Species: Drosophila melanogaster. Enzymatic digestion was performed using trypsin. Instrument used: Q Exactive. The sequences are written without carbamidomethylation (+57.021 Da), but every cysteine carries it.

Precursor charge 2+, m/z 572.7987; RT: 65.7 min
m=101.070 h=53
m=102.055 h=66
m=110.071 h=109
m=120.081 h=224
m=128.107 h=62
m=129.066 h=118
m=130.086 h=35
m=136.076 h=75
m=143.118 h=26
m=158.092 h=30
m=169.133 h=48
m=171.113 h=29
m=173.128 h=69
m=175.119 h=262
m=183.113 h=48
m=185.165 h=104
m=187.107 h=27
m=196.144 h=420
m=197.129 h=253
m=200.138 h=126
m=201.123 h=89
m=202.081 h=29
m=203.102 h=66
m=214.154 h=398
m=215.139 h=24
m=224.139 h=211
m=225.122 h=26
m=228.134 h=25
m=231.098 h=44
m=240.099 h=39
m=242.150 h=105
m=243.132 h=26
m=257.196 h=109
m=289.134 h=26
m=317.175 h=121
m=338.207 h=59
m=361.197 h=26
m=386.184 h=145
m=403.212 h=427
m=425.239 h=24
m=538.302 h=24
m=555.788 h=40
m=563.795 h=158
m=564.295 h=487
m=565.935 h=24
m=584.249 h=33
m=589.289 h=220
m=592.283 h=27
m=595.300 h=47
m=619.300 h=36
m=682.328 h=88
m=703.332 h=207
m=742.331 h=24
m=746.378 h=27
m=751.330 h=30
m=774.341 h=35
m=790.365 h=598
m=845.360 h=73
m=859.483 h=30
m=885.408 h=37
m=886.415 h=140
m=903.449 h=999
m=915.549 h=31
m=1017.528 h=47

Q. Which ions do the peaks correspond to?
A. y7 (903.45); y6 (790.37); y3 (403.21); a2 (214.15); y1 (175.12); y4 (589.29); b2-H2O (224.14); y5 (703.33); p-H2O 2+ (563.80); y3-NH3 (386.18); y7-NH3 (886.42); b2 (242.15); int. LS (201.12); int. LS-CO (173.13); b3-NH3 (338.21); a1 (101.07); int. LS-H2O (183.11); y1-NH3 (158.09); int. SN (202.08); b2-NH3 (225.12); y2-NH3 (289.13); b4-NH3 (425.24); b5-H2O (538.30)

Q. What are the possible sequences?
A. QILSNWPMR
Confidence in the match: 99%

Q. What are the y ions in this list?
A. y1, y3, y4, y5, y6 and y7.

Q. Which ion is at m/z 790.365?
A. Ion y6 is the peak at m/z 790.365: the last 6 residues (SNWPMR), charge 1+.